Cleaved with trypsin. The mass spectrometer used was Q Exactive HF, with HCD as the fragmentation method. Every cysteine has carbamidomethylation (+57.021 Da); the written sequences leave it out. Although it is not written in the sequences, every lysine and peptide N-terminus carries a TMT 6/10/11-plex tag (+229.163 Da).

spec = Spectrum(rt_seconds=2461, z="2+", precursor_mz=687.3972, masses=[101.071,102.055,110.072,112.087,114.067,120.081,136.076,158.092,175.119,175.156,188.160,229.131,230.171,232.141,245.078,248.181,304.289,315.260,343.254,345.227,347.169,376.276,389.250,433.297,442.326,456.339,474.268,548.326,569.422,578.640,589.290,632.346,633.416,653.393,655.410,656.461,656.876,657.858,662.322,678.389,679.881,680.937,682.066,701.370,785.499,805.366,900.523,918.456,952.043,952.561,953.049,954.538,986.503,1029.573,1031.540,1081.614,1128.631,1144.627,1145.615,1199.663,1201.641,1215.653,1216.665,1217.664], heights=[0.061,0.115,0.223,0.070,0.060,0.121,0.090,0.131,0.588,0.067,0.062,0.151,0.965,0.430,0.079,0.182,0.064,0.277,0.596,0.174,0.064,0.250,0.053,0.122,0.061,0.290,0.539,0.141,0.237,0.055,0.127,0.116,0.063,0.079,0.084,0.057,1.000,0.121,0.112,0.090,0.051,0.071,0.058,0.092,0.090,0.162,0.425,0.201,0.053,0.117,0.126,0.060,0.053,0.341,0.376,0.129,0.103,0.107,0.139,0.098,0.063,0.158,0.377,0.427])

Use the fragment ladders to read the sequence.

For precursor m/z 687.3972 and charge 2+: neutral mass 1372.780 Da.

In the y series, reading runs from the C-terminus and begins at water plus a proton (19.018):
y1 175.119: +156.101 = R
y3 345.227: +170.108 = a gap (could be A + V, or G + L/I, in either order)
y4 474.268: +129.041 = E
y5 589.290: +115.022 = D
y7 805.366: +216.076 = a gap (could be D + T, or E + S, in either order)
y8 918.456: +113.090 = L/I
y9 1031.540: +113.084 = L/I
The last y ion falls 342.25 short of MH+, which corresponds to L/I with the terminal +229.16

b-ion ladder, read starting at the N-terminus, from a single proton (1.007):
b1 343.254: +342.247 = L/I with the terminal +229.16
b2 456.339: +113.085 = L/I
b3 569.422: +113.083 = L/I
b4 656.461: +87.039 = S
b5 785.499: +129.038 = E
b6 900.523: +115.024 = D
b7 1029.573: +129.050 = E
b8 1128.631: +99.058 = V
b9 1199.663: +71.032 = A
How far from the last b ion to MH+ minus water? 156.11 = R

The peptide that matches is LLLSEDEVAR, with a calculated mass of 1372.776 Da. Caveat: nothing in these steps tells L from I.

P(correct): 0.99
Marked peaks: immonium E 102.055; immonium R-NH3 112.087; y1-NH3 158.092; y1 175.119; y2-NH3 229.131; intact tag 230.171; int(ED) 245.078; a1 315.260; b1 343.254; y3 345.227; b2 456.339; y4 474.268; b3 569.422; y5 589.290; b4 656.461; precursor-H2O^2 678.389; b5 785.499; y7 805.366; b6 900.523; y8 918.456; b7 1029.573; y9 1031.540; b8 1128.631; b9 1199.663